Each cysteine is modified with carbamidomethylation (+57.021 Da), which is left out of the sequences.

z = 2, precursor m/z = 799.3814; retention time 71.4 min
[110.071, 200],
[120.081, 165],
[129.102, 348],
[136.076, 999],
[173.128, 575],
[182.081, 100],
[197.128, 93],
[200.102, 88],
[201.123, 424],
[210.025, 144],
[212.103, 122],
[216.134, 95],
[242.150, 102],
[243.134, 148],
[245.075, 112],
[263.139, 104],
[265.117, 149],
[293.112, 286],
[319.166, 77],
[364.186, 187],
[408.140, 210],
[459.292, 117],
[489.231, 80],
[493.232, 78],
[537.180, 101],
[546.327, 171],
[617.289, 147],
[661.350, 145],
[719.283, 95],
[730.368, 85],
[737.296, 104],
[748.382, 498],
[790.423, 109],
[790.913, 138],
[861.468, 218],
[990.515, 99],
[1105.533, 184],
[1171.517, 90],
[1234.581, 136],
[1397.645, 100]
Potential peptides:
1. SLYEDEISDSKAQL, 0.99
Modified residues: none
Formula: C68H108N16O28
Precursor error: -2.3 ppm
Bond coverage: 9 of 13
From protein: Vacuolar protein sorting-associated protein 35 (VPS35, Q96QK1)
Protein positions: 612-625
Ion assignments: 136.076 -> immonium Y; 173.128 -> a_2; 748.382 -> y_7; 201.123 -> b_2; 293.112 -> internal YE; 861.468 -> y_8; 408.140 -> internal YED; 364.186 -> b_3; 1105.533 -> y_10; 546.327 -> y_5; 265.117 -> internal YE-CO; 243.134 -> y_2-NH3; 661.350 -> y_6; 1234.581 -> y_11; 459.292 -> y_4; 245.075 -> internal ED; 737.296 -> b_6; 242.150 -> y_2-H2O; 537.180 -> internal YEDE; 1397.645 -> y_12; 990.515 -> y_9; 216.134 -> internal SK; 719.283 -> b_6-H2O; 200.102 -> internal AQ; 730.368 -> y_7-H2O; 493.232 -> b_4

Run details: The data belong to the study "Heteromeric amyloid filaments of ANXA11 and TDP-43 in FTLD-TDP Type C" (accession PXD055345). This one is from Homo sapiens. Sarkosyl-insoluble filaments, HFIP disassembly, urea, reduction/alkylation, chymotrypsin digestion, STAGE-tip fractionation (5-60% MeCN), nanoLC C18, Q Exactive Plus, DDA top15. Recorded for this sample: material: prefrontal cortex, sarkosyl-insoluble filament extract; clinical group: FTLD-TDP type C; extract: sarkosyl-insoluble, chymotrypsin digest; fraction: 1. Enzymatic digestion was performed using chymotrypsin. Instrument: Q Exactive Plus (fragmentation by HCD).